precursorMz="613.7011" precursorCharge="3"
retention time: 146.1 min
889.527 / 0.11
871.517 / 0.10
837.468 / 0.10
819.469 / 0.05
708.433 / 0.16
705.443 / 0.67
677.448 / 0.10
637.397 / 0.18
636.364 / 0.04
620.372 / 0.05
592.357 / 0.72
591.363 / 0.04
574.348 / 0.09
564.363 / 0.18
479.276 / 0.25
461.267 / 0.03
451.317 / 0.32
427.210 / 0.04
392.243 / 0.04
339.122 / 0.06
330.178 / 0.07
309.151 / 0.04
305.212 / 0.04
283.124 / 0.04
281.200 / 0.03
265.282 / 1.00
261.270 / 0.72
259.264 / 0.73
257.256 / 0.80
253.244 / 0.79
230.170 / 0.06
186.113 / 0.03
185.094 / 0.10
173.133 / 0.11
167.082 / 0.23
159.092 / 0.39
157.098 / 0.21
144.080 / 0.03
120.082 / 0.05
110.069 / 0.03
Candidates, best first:
1) (tmtpro)-SSLLPSLEAWK(tmtpro)	99%
Modifications: a TMTpro tag on the N-terminus and a TMTpro tag on K11
Formula: C73[13C]14H141N15[15N]4O23
Theoretical neutral mass: 1838.0799 Da
Error: +0.9 ppm
Backbone bonds with an ion: 9 of 10
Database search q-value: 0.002
Order not fixed by the main ion series: P5-S6
Annotation: y1+ 451.32 | y2+ 637.40 | y3+ 708.43 | y4+ 837.47 | b1+ 392.24 | b2+ 479.28 | b3+ 592.36 | b4+ 705.44 | b6+ 889.53 | y2-NH3+ 620.37 | y4-H2O+ 819.47 | b2-H2O+ 461.27 | b3-H2O+ 574.35 | b6-H2O+ 871.52 | a3+ 564.36 | a4+ 677.45 | imm. W 159.09 | whole tag 305.21

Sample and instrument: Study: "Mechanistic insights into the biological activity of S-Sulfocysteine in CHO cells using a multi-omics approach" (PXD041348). The sample under study is from Cricetulus griseus. Conditions of this sample: run type: fraction series; strain: CHO-K1 GS; material: cells; extract: tryptic peptides, high pH reversed-phase fraction; fraction: fraction 4. The sample was digested using trypsin. The instrument in this experiment was timsTOF Pro.